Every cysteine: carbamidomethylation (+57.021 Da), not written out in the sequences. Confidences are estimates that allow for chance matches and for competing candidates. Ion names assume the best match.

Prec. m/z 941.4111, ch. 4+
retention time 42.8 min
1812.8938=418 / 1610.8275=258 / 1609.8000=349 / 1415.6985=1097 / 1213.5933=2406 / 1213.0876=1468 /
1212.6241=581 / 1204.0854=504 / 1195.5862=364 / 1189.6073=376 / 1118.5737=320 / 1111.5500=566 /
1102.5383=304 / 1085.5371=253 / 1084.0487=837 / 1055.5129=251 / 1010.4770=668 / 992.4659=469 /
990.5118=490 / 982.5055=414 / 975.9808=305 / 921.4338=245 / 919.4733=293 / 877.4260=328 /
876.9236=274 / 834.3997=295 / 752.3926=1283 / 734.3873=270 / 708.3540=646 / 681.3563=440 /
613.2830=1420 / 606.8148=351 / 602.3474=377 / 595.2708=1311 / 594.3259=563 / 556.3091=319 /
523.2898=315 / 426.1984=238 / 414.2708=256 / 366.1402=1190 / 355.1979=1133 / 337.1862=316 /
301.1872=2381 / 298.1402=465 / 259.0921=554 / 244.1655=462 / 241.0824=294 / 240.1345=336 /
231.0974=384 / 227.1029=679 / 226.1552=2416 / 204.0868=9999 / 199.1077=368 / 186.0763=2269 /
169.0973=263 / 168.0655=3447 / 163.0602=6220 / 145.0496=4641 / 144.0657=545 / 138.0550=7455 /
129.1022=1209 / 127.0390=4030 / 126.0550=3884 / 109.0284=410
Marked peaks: 129.10 [y1-H2O] | 138.06 [ox HexNAc fragment] | 144.07 [ox HexNAc fragment] | 168.07 [ox HexNAc-2H2O] | 169.10 [int. PA] | 186.08 [ox HexNAc-H2O] | 199.11 [int. EP-CO] | 204.09 [ox HexNAc] | 226.16 [y2-H2O] | 227.10 [int. EP] | 231.10 [a2] | 240.13 [int. PAA] | 241.08 [b2-H2O] | 244.17 [y2] | 259.09 [b2] | 298.14 [b5-H2O²⁺] | 301.19 [y3] | 337.19 [int. EPK-H2O] | 355.20 [int. EPK] | 366.14 [ox HexHexNAc] | 414.27 [y4] | 426.20 [int. PEAQ] | 523.29 [int. PKEPA] | 594.33 [int. PKEPAA] | 595.27 [b5-H2O] | 602.35 [y6] | 606.81 [y12²⁺] | 613.28 [b5] | 834.40 [b8-H2O] | 921.43 [b9-H2O] | 982.51 [y20²⁺] | 992.47 [b10-H2O] | 1010.48 [b10] | 1111.55 [Y0²⁺] | 1195.59 [y12-NH3] | 1212.62 [y12] | 1213.09 [Y1²⁺] | 1213.59 [Y1²⁺ 13C]
Top candidate: EEPKEPAASAPEAQAN(HexNAc2Hex7)STLGPK
Conf.: 0.90
Alternative assignments: none in contention
PTMs: an N-glycan of composition HexNAc2Hex7 on N16 | Formula: C152H248N28O81 | Precursor error: +0.1 ppm | Intensity explained: 63% | Cleavages seen: 7 of 21 | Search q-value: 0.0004 | Protein: Protein disulfide-isomerase A2 (Pdia2, D3Z6P0) | Position in protein: 503-524 | Precursor neutral mass: 3761.615 Da

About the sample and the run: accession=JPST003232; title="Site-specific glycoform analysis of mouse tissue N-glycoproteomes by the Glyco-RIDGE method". Sample organism: Mus musculus. The study maps site-specific N-glycoforms across six mouse tissues (kidney, liver, pancreas, spleen, stomach, testis) to compare glycan heterogeneity between tissues. It uses an MS1-based glycopeptide detection method (Glyco-RIDGE). Glycopeptides were desialylated and some were fractionated on reversed-phase (ODS) before LC-MS. Sample conditions: material: pancreas. Digest: trypsin. MS instrument: LTQ Orbitrap Velos.